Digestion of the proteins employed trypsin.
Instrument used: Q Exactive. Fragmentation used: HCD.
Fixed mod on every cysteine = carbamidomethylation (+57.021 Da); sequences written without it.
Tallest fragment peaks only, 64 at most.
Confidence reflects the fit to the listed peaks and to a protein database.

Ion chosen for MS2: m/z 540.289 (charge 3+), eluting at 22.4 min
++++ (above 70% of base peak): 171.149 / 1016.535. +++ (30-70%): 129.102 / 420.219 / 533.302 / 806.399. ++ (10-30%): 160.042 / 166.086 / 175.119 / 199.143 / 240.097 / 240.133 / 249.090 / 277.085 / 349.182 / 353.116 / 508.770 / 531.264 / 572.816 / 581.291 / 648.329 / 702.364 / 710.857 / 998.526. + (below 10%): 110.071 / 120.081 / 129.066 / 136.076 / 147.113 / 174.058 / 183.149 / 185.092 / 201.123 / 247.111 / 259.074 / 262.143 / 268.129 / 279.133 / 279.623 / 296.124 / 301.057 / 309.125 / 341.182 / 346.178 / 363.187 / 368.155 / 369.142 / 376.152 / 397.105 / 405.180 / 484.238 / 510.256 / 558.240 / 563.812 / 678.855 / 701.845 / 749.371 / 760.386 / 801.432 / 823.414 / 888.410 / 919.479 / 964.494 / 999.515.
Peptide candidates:
1) VVM(+15.99)EKPLGTDLASSR - almost certain, 99%
Modified residues: oxidation on M3; Calculated monoisotopic mass: 1617.8396 Da; Matched intensity: 64%; Backbone bonds with an ion: 13 of 14; Residues whose order the peaks leave open: none
Peaks accounted for: 171.149 (a2) | 175.119 (y1) | 199.143 (b2) | 247.111 (int VM(+15.99)) | 249.090 (int M(+15.99)E-CO) | 259.074 (int M(+15.99)E-H2O) | 277.085 (int M(+15.99)E) | 346.178 (b3) | 349.182 (y3) | 376.152 (int VM(+15.99)E) | 405.180 (int M(+15.99)EK) | 420.219 (y4) | 484.238 (int PLGTD) | 508.770 (y10^2) | 533.302 (y5) | 563.812 (y11-H2O^2) | 572.816 (y11^2) | 648.329 (y6) | 678.855 (y13-CH4SO^2) | 701.845 (y13-H2O^2) | 710.857 (y13^2) | 749.371 (y7) | 760.386 (y14^2) | 806.399 (y8) | 919.479 (y9) | 998.526 (y10-H2O) | 999.515 (y10-NH3) | 1016.535 (y10)